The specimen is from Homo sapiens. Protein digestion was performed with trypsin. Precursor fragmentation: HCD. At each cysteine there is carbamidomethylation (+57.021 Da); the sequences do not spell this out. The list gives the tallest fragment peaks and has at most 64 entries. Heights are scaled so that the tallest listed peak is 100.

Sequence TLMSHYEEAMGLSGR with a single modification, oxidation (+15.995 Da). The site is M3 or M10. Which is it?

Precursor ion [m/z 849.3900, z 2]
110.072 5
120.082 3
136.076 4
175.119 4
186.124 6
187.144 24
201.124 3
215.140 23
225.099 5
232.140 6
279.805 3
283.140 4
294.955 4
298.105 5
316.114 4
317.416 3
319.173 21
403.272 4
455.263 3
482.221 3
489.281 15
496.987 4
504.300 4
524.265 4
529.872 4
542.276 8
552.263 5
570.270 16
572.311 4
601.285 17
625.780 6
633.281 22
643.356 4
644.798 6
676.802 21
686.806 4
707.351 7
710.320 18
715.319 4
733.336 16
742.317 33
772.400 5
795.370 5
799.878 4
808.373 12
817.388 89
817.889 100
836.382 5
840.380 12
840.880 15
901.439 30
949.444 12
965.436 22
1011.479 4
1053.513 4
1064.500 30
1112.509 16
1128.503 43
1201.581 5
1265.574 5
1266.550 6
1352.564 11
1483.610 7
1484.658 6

site: M10 | peptide: TLMSHYEEAM[Oxidation]GLSGR. The site that agrees with y11++ at 633.281, y9 at 965.436 and y10 at 1128.503 is M10 and not M3.

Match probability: 99%
Fragment ions: 110.07 Imm-H, 136.08 Imm-Y, 175.12 y1, 187.14 a2, 201.12 LS internal, 215.14 b2, 225.10 SH internal, 232.14 y2, 319.17 y3, 489.28 y5, 542.28 a5, 552.26 b5-H2O, 570.27 b5, 572.31 y6-CH4SO, 601.29 y11-CH4SO++, 633.28 y11++, 643.36 y7-CH4SO, 644.80 y12-CH4SO++, 676.80 y12++, 707.35 y7, 710.32 y13-CH4SO++, 715.32 b6-H2O, 733.34 b6, 742.32 y13++, 772.40 y8-CH4SO, 817.39 precursor-CH4SO++, 817.89 precursor-CH4SO++ isotope, 836.38 y8, 840.38 precursor-H2O++, 840.88 precursor-NH3++, 901.44 y9-CH4SO, 965.44 y9, 1064.50 y10-CH4SO, 1128.50 y10, 1265.57 y11, 1483.61 y13